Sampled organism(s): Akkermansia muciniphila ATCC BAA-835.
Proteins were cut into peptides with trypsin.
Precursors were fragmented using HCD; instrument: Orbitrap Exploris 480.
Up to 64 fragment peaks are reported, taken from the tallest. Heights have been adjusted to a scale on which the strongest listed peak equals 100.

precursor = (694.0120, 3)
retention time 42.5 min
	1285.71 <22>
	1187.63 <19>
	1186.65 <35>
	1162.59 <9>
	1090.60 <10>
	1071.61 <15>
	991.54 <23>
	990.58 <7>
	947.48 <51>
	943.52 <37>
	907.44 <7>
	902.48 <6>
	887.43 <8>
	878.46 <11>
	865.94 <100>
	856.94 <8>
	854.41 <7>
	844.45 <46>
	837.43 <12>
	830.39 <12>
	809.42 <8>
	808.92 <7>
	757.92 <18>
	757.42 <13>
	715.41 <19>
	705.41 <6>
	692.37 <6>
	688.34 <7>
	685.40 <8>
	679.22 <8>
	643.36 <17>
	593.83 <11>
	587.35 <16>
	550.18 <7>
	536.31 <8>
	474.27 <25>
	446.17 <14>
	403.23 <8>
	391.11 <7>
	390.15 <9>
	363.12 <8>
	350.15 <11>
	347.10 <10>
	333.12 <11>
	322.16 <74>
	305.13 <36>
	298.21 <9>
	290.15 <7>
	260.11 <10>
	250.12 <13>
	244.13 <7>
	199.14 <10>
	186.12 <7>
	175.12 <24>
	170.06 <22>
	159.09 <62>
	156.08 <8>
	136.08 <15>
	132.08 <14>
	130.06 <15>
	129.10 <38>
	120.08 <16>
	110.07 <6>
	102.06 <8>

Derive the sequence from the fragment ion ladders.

Taking the precursor at m/z 694.0120 with its charge of 3+, we get a neutral mass of 2079.014 Da.

y series, reading in from the C-terminus, initial value water plus a proton (19.018):
y1 175.12: +156.10 = R
y2 290.15: +115.03 = D
y3 403.23: +113.08 = L/I
y4 474.27: +71.04 = A
y5 587.35: +113.08 = L/I
y6 715.41: +128.06 = Q
y7 844.45: +129.04 = E
y8 943.52: +99.07 = V
y9 1071.61: +128.09 = K
y10 1186.65: +115.04 = D
y11 1285.71: +99.06 = V
From the end of the y ladder to the whole peptide (MH+): 794.31 = residues left unassigned

These singly charged ions give only part of the sequence: [gap 794.31]VDKVEQLALDR. Read L as L or I.

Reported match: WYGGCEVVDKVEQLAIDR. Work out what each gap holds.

The gap of 794.31 is WYGGCEV, calculated 794.306.
Its calculated mass is 2079.010 Da, and the precursor gives 2079.014.

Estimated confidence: 99%
Marked peaks: [(175.12, "y1"), (290.15, "y2"), (403.23, "y3"), (474.27, "y4"), (587.35, "y5"), (715.41, "y6"), (844.45, "y7"), (943.52, "y8"), (1071.61, "y9"), (536.31, "y9(2+)"), (1186.65, "y10"), (593.83, "y10(2+)"), (1285.71, "y11"), (643.36, "y11(2+)"), (757.42, "y13(2+)"), (808.92, "y14(2+)"), (837.43, "y15(2+)"), (865.94, "y16(2+)"), (947.48, "y17(2+)"), (350.15, "b2"), (856.94, "y16-18(2+)"), (830.39, "b15-18(2+)"), (887.43, "b16-17(2+)"), (322.16, "a2"), (688.34, "prec-17(3+)"), (199.14, "int VV"), (244.13, "int DK"), (298.21, "int LAI"), (347.10, "int GGCE"), (102.06, "imm. E"), (136.08, "imm. Y"), (159.09, "imm. W"), (757.92, "y13(2+) M+1"), (809.42, "y14(2+) M+1")]